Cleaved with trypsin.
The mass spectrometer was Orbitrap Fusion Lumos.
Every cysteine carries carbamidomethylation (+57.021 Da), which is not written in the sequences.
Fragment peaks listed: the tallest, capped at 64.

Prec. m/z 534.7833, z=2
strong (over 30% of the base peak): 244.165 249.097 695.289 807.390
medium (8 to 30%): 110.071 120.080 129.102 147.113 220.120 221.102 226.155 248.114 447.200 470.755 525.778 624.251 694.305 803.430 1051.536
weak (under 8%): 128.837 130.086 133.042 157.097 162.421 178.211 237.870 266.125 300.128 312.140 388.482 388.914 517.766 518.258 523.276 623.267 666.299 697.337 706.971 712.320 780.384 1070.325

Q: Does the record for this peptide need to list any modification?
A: Modifications to report: none.

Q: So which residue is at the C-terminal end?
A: Lysine [K].

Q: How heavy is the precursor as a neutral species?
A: It is 1067.552 Da, since (m/z − 1.00728) × 2 gives that value.

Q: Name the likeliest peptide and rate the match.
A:
  QHFNNALPK [99%]

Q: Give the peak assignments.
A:
y1 +K 147.113
y2 +P 244.165
y7 803.430
y8++ +H 470.755
b2 +QH 266.125
b6 712.320
y1-H2O 129.102
y1-NH3 130.086
y2-H2O 226.155
b2-H2O 248.114
b2-NH3 249.097
b5-H2O 623.267
b5-NH3 624.251
b5-H2O++ 312.140
b6-H2O 694.305
b6-NH3 695.289
b7-H2O 807.390
prec-H2O++ 525.778
int NNA 300.128
int FNNA 447.200
immonium H 110.071
immonium F 120.080

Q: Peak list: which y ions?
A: y1, y2, y7 and y8.

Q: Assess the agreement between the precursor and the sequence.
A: The theoretical value, m/z 534.7829, yields a relative error of +0.8 ppm.

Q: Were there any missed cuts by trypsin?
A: No, none.